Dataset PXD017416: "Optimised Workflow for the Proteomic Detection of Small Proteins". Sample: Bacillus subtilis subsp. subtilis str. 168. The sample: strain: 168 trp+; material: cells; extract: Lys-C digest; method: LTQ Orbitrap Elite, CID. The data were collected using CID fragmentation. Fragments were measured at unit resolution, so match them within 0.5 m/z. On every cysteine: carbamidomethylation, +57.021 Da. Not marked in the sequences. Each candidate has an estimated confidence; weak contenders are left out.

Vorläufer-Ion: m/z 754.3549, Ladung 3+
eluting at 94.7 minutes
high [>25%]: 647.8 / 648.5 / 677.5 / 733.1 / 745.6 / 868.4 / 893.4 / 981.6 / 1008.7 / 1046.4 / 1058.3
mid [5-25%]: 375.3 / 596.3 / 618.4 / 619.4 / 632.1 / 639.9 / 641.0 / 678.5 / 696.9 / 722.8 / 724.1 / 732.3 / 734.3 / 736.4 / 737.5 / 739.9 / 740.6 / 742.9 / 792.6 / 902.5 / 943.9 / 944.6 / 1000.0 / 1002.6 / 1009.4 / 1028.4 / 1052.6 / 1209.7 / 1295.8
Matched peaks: 375.3: y3 | 868.4: y7 | 981.6: y8 | 1052.6: y9 | 745.6: y13(2+) | 902.5: b8 | 1046.4: b10 | 1209.7: b11 | 641.0: b12(2+) | 893.4: b16(2+) | 943.9: b17(2+) | 1008.7: b18(2+) | 1058.3: b19(2+) | 736.4: y6-NH3 | 1028.4: b10-H2O | 596.3: b11-H2O(2+)
Proposed sequence: [Carbamyl]-QSGLGREMGSYALDNYTEVK
ID confidence: moderate